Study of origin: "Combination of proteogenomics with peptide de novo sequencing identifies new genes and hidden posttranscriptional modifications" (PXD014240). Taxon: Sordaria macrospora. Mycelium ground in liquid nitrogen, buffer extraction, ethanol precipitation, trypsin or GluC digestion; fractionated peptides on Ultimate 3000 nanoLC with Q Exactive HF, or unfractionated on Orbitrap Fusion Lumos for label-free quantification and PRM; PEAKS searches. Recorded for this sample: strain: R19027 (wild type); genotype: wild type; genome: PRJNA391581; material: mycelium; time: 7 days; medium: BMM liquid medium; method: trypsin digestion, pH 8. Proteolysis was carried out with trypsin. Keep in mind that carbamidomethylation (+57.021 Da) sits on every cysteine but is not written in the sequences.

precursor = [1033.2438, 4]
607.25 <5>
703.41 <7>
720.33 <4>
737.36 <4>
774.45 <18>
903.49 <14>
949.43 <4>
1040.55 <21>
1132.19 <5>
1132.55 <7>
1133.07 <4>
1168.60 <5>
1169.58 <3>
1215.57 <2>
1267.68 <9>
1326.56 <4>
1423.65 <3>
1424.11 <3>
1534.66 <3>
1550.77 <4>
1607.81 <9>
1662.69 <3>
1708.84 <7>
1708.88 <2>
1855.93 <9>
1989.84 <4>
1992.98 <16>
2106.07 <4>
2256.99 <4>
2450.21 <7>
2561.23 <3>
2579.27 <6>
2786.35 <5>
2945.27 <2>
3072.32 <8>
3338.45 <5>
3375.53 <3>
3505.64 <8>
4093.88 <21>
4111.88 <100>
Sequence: QTEQHLTEFNDHAEWGTLHFTGPADVQHEAGTSGLLR
Certainty: 90%
PTMs: none
Chemical formula: C180H265N53O60
Bond coverage: 16 of 36
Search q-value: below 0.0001
Organism: Sordaria macrospora
Peaks accounted for:
1040.55 → y10
774.45 → y8
1992.98 → y19
903.49 → y9
1855.93 → y18
1267.68 → y12
1607.81 → y16
703.41 → y7
2450.21 → y23
2579.27 → y24
3338.45 → b29-H2O
607.25 → b5-NH3
1168.60 → y11
1550.77 → y15
1326.56 → b11-NH3
737.36 → b6
2256.99 → b19-H2O
720.33 → b6-NH3
2106.07 → y20
949.43 → b8-H2O
1662.69 → b14-H2O
2561.23 → y24-H2O
1534.66 → b13-NH3
1169.58 → y32(3+)
1708.88 → y17